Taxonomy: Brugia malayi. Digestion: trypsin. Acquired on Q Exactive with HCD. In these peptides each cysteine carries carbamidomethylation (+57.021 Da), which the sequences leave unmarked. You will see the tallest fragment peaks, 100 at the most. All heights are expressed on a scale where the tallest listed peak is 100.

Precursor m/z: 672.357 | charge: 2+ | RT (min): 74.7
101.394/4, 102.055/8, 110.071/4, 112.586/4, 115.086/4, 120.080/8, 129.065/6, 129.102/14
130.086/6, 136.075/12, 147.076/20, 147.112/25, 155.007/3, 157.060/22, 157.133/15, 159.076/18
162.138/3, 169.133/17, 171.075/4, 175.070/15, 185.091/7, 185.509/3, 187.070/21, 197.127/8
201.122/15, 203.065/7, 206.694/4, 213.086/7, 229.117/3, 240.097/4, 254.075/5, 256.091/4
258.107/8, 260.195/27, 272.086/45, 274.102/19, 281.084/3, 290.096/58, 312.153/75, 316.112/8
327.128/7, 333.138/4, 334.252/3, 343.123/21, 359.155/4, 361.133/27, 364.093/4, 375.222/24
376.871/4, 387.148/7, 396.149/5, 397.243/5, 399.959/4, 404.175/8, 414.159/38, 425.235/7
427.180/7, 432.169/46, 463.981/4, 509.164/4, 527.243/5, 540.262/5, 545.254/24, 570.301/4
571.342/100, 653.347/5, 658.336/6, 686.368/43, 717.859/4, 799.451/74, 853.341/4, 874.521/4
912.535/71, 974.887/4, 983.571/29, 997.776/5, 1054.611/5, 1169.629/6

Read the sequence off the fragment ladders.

The uncharged mass of the precursor at m/z 672.357 (2+) is 1342.699 Da.

y ions, from the C-terminus, starting at water plus a proton (19.018):
y1 147.112: +128.094 = K
y2 260.195: +113.083 = L/I
y3 375.222: +115.027 = D
y5 571.342: +196.120 = perhaps P + V (order unknown)
y6 686.368: +115.026 = D
y7 799.451: +113.083 = L/I
y8 912.535: +113.084 = L/I
y9 983.571: +71.036 = A
y10 1054.611: +71.040 = A
y11 1169.629: +115.018 = D
From the last y ion to the whole peptide (MH+): 174.08 = maybe S + S

b ladder, read from the N-terminal end, beginning with a proton (1.007):
b2 175.070: +174.063 = maybe S + S
b3 290.096: +115.026 = D
b4 361.133: +71.037 = A
b5 432.169: +71.036 = A
b6 545.254: +113.085 = L/I
b7 658.336: +113.082 = L/I

Combined: {174.063}DAALLD{196.120}DLK. These steps give only the mass of each gap. L = Leu or Ile.

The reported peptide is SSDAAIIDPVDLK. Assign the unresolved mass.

174.063 Da is SS, whose residues add up to 174.064.
196.120 Da is PV, whose residues add up to 196.121.
Total: 1342.698 Da calculated, 1342.699 Da from the precursor.

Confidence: high
Peaks accounted for:
129.102 → y1-H2O
130.086 → y1-NH3
147.076 → a2
147.112 → y1
157.060 → b2-H2O
159.076 → int. DA-CO
169.133 → int. PV-CO
175.070 → b2
185.091 → int. DP-CO
187.070 → int. DA
197.127 → int. PV
201.122 → int. ID-CO
203.065 → int. SD
213.086 → int. DP
229.117 → int. ID
256.091 → int. SDA-H2O
258.107 → int. DAA
260.195 → y2
272.086 → b3-H2O
274.102 → int. SDA
290.096 → b3
312.153 → int. DPV
333.138 → a4
343.123 → b4-H2O
361.133 → b4
375.222 → y3
404.175 → a5
414.159 → b5-H2O
425.235 → int. IDPV
427.180 → int. DPVD
432.169 → b5
527.243 → b6-H2O
545.254 → b6
571.342 → y5
658.336 → b7
686.368 → y6
799.451 → y7
912.535 → y8
983.571 → y9
1054.611 → y10
1169.629 → y11